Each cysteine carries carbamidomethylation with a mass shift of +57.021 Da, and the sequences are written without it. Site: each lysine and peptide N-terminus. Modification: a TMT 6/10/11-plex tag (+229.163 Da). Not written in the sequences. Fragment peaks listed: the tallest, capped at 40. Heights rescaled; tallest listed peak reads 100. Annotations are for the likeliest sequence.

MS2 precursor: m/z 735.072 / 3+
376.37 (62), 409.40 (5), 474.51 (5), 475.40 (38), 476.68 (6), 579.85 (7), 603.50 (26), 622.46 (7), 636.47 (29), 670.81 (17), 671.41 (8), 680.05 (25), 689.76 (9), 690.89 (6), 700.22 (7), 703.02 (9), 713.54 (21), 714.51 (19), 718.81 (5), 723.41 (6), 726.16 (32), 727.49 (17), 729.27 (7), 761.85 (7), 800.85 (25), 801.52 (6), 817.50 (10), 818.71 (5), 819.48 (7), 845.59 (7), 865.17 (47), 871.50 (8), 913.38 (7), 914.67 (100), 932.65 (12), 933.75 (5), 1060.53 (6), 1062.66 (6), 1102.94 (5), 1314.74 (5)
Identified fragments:
y1 +K 376.37
y2 +V 475.40
y3 +Q 603.50
y6 +SLE 932.65
b9++ 579.85
b10++ +L 636.47
b11++ +S 680.05
b13++ +LE 800.85
b14++ +Q 865.17
b15++ +V 914.67
b11-H2O++ 670.81
b12-H2O++ 727.49
precursor-H2O+++ 729.27
y6 isotope 933.75
Sequence: HFGVNESTGLSLEQVK
Assignment confidence: confident
Chemical formula: C92[13C]8H161N23[15N]2O30 | Cleavages seen: 6 of 15 | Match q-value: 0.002 | Protein match: Sarcoplasmic/endoplasmic reticulum calcium ATPase 2 (Atp2a2, O55143) | Protein's organism: Mus musculus

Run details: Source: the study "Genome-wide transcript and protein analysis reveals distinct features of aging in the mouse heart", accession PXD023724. Sample species: Mus musculus. Conditions of this sample: strain: Diversity Outbred; material: heart; mixed in run: 10 mice of ages 6, 12 and 18 months, both sexes. Cleaved with trypsin. MS instrument: Orbitrap Fusion | fragmentation: CID. Low-resolution MS/MS; allow 0.5 m/z on fragment masses.